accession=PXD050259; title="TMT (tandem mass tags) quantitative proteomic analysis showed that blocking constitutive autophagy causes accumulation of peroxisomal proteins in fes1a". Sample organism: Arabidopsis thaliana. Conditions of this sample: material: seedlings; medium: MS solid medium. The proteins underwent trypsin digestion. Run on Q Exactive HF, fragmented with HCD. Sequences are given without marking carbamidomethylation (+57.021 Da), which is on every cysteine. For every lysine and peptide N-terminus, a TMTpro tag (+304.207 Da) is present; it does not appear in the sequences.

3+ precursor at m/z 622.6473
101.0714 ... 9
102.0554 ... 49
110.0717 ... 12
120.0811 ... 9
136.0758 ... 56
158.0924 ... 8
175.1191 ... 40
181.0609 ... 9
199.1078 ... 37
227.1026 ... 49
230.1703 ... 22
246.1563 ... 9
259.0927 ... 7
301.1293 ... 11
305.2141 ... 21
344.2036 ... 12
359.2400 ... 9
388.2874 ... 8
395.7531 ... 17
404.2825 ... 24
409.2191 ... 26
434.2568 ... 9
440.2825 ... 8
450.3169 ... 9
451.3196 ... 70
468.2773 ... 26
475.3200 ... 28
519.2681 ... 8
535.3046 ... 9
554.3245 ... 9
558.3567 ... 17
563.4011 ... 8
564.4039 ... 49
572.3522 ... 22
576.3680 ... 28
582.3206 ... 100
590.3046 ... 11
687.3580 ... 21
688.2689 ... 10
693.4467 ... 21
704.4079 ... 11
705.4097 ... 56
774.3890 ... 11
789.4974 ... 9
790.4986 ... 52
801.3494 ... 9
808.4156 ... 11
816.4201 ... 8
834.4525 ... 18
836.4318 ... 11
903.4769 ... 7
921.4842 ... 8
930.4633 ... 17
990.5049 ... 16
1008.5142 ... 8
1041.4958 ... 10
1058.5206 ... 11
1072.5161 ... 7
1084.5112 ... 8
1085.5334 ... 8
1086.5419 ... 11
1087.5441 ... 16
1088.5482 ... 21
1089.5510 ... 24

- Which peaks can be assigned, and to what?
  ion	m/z
b2+	582.3206
imm. Y	136.0758
imm. E	102.0554
y1+	175.1191
b1+	468.2773
y5+	572.3522
whole tag	305.2141
y8+	930.4633
b4+	808.4156
y9+	1058.5206
y9-NH3+	1041.4958
y3+	359.2400
imm. Q	101.0714
a2+	554.3245
y2+	246.1563
y7+	816.4201
y1-NH3+	158.0924
a1+	440.2825

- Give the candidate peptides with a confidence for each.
  YNPEQNEDNVLAR
Probability correct: 99%

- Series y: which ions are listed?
  y1, y2, y3, y5, y7, y8 and y9.

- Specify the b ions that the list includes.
  b1, b2 and b4.